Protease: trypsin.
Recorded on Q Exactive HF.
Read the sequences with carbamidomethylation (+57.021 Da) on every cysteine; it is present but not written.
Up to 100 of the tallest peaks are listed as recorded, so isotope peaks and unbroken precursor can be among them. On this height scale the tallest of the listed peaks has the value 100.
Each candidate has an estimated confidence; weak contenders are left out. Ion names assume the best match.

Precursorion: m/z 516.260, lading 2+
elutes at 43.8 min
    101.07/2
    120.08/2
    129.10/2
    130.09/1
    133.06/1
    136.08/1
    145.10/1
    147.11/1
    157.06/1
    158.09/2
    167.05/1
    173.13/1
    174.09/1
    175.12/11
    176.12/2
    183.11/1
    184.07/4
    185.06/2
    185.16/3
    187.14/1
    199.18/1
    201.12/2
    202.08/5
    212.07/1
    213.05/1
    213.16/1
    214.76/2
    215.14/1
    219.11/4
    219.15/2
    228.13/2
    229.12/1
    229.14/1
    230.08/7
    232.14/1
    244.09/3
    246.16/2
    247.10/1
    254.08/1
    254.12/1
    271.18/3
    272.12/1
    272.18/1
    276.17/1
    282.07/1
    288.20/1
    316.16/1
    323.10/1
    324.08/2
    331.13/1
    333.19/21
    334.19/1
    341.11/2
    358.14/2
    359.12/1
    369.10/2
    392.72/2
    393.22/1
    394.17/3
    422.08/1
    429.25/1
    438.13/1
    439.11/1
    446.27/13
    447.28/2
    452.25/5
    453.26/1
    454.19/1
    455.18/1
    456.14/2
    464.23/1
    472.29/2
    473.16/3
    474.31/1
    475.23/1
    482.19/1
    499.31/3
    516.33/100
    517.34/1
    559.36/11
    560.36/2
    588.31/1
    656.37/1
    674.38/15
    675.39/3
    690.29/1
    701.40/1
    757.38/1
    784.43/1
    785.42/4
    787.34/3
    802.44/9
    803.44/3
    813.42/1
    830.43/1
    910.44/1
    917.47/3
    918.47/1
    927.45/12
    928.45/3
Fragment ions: 175.12 [y1 +R]; 276.17 [y2 +T]; 333.19 [y3 +G]; 446.27 [y4 +I]; 559.36 [y5 +L]; 674.38 [y6 +D]; 802.44 [y7 +Q]; 917.47 [y8 +D]; 230.08 [b2 +ND]; 358.14 [b3 +Q]; 473.16 [b4 +D]; 158.09 [y1-NH3]; 316.16 [y3-NH3]; 429.25 [y4-NH3]; 271.18 [y5-H2O^2]; 656.37 [y6-H2O]; 784.43 [y7-H2O]; 785.42 [y7-NH3]; 392.72 [y7-H2O^2]; 212.07 [b2-H2O]; 213.05 [b2-NH3]; 341.11 [b3-NH3]; 456.14 [b4-NH3]; 202.08 [a2]; 201.12 [int. DL-CO]; 229.12 [int. DL]; 244.09 [int. DQ]; 359.12 [int. DQD]; 101.07 [imm(Q)]; 176.12 [y1 13C]; 334.19 [y3 13C]; 447.28 [y4 13C]; 560.36 [y5 13C]; 675.39 [y6 13C]; 803.44 [y7 13C]; 918.47 [y8 13C]
Sequence: NDQDLIGTR [very high, 99%]
Modified residues: none
Theoretical neutral mass: 1030.5043 Da
Observed mass: 1030.505 Da
Order not fixed by the main ion series: none